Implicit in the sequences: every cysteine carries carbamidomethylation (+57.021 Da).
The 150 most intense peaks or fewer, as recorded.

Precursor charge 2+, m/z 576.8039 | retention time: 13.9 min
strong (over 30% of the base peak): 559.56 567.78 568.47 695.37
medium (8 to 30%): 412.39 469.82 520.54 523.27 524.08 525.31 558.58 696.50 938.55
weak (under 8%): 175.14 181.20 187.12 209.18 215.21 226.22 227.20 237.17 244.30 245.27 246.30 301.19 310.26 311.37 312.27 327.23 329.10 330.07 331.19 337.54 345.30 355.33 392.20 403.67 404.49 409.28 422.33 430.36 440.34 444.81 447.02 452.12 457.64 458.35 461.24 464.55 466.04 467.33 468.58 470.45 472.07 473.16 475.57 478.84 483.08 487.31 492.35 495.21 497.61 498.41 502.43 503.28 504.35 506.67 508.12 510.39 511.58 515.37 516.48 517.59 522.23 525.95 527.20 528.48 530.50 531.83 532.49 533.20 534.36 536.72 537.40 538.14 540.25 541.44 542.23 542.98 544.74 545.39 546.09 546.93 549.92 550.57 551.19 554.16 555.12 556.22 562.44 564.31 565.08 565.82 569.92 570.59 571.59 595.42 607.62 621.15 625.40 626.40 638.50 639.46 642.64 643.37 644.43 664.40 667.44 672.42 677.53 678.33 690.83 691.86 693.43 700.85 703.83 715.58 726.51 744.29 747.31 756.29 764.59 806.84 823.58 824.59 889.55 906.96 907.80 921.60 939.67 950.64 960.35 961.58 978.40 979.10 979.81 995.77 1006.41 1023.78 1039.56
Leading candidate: LTDKGQTYAR (prob. 99%)
Mods: none
Elemental formula: C49H81N15O17
Theoretical neutral mass: 1151.5935 Da
Matched intensity: 50%
Bond coverage: 7 of 9
Precursor neutral mass: 1151.593 Da
Fragment assignments:
m/z 409.28: y3
m/z 510.39: y4
m/z 638.50: y5
m/z 695.37: y6
m/z 823.58: y7
m/z 412.39: y7^2
m/z 938.55: y8
m/z 469.82: y8^2
m/z 520.54: y9^2
m/z 458.35: b4
m/z 515.37: b5
m/z 567.78: precursor-H2O^2
m/z 639.46: y5 13C
m/z 696.50: y6 13C
m/z 824.59: y7 13C
m/z 939.67: y8 13C

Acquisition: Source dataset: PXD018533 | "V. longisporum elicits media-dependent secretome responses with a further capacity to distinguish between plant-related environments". The sample was sourced from Verticillium longisporum. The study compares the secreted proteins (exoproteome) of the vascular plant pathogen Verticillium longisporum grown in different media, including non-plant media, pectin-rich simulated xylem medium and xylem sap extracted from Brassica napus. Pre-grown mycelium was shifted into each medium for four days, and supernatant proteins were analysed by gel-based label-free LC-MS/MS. The protein sample was treated with trypsin for digestion. Mass spectrometer LTQ Orbitrap Velos, fragmentation CID. Fragment masses are of low resolution, good to about 0.5 m/z.